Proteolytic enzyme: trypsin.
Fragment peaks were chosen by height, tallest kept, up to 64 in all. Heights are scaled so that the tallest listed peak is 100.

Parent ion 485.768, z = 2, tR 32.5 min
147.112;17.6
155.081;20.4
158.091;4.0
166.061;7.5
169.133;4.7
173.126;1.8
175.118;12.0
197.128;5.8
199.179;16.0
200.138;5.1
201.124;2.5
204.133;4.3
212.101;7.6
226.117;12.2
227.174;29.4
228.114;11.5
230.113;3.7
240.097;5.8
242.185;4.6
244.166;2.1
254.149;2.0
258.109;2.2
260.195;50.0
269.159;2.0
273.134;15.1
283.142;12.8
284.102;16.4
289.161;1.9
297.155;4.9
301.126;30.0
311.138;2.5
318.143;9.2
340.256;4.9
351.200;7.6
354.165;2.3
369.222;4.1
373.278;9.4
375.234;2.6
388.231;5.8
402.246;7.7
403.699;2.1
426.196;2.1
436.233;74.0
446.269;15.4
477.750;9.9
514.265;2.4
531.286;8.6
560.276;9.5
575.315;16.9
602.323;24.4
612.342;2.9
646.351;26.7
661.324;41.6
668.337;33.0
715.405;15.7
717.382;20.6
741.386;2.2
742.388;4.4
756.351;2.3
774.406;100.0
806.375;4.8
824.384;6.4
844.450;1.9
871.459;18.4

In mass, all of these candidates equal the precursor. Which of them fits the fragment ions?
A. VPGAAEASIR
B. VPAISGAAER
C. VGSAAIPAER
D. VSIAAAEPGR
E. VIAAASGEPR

A, that is, VPGAAEASIR. Counting the matched b and y ions gives 11 for A, 5 for B, 3 for C, 3 for D and 4 for E.

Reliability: 0.99
Assignments:
- 158.09: y1-NH3
- 169.13: a2
- 175.12: y1
- 197.13: b2
- 226.12: int(PGA)
- 254.15: b3
- 297.16: int(PGAA)
- 375.23: y3
- 426.20: int(PGAAE)
- 436.23: y9^2
- 446.27: y4
- 575.32: y5
- 646.35: y6
- 717.38: y7
- 774.41: y8
- 871.46: y9